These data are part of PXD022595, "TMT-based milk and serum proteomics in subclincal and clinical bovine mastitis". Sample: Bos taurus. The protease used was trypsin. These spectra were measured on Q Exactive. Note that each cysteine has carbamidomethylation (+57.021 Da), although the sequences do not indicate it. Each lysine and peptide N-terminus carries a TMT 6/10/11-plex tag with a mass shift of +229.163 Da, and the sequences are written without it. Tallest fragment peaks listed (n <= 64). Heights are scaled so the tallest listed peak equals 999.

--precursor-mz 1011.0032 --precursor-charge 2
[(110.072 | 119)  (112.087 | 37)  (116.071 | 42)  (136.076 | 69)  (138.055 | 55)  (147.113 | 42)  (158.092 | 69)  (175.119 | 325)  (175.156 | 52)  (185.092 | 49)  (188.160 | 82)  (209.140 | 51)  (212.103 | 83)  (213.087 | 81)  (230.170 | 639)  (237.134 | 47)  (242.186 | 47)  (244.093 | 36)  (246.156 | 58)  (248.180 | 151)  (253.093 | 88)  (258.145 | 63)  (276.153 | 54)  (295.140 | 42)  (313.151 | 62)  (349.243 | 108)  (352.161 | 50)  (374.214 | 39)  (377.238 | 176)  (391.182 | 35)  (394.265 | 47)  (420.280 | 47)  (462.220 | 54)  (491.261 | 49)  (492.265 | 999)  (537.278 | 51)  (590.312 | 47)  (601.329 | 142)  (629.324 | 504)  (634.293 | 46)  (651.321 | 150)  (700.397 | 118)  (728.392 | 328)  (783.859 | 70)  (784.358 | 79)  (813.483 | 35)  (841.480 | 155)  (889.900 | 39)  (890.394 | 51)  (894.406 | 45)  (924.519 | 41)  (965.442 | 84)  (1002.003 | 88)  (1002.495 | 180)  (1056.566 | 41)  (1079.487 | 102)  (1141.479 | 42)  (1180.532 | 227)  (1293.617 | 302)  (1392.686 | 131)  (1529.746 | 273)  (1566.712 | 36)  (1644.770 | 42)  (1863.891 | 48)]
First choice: FDHVITNANENYQAR (high)
Mods: only the fixed ones
Calculated monoisotopic mass: 2019.9965 Da
Precursor mass error: -2.3 ppm
Species: Bos taurus
Order not shown by the fragments: N9-E10
Ions assigned: 492.27 b2; 230.17 cleaved tag; 629.32 b3; 728.39 b4; 175.12 y1; 1293.62 y11; 1529.75 y13; 1180.53 y10; 1002.50 precursor-NH3++; 377.24 b1; 841.48 b5; 651.32 y5; 601.33 a3; 1392.69 y12; 110.07 H immonium; 700.40 a4; 349.24 a1; 1079.49 y9; 1002.00 precursor-H2O++; 253.09 int DH; 965.44 y8; 136.08 Y immonium; 158.09 y1-NH3; 246.16 y2; 209.14 int HV-CO; 537.28 y4; 352.16 int DHV; 237.13 int HV; 634.29 y5-NH3; 894.41 y7; 1644.77 y14; 1056.57 b7; 924.52 b6-H2O; 374.21 y3; 112.09 R-NH3 immonium; 244.09 int NE; 813.48 a5